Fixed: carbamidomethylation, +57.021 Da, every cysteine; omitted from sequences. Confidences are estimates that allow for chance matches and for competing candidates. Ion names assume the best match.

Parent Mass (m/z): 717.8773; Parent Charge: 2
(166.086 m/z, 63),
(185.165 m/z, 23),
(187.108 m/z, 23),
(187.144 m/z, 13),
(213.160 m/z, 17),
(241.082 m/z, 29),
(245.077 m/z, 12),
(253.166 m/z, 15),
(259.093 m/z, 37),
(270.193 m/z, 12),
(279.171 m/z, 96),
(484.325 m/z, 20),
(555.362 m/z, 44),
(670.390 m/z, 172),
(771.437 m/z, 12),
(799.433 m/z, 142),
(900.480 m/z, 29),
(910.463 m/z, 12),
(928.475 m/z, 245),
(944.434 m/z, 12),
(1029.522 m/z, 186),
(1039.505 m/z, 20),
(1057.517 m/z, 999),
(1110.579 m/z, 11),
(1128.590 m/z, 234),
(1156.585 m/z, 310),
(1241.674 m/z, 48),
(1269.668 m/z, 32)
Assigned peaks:
166.086: y(1)
185.165: int(VL-CO)
213.160: int(VL)
241.082: int(EE-H2O)
245.077: int(DE)
253.166: b(2)-NH3
259.093: int(EE)
270.193: b(2)
279.171: y(2)
484.325: b(4)
555.362: b(5)
670.390: b(6)
771.437: a(7)
799.433: b(7)
900.480: a(8)
910.463: b(8)-H2O
928.475: b(8)
1029.522: a(9)
1039.505: b(9)-H2O
1057.517: b(9)
1128.590: a(10)
1156.585: b(10)
1241.674: a(11)
1269.668: b(11)
Possible identities:
#1 LRTLADEEEVLF (99%)
Formula: C64H103N15O22
Calculated mass: 1433.7402 Da
Intensity explained: 98%
Protein match: CSD domain-containing protein (cey-3, P91398)
Location: 106-117
Taxon: Caenorhabditis elegans
Precursor neutral mass: 1433.740 Da
Residues the ladder does not order: L1-R2, T3-L4

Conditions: Sampled organism(s): Caenorhabditis elegans. Proteolysis was carried out with chymotrypsin.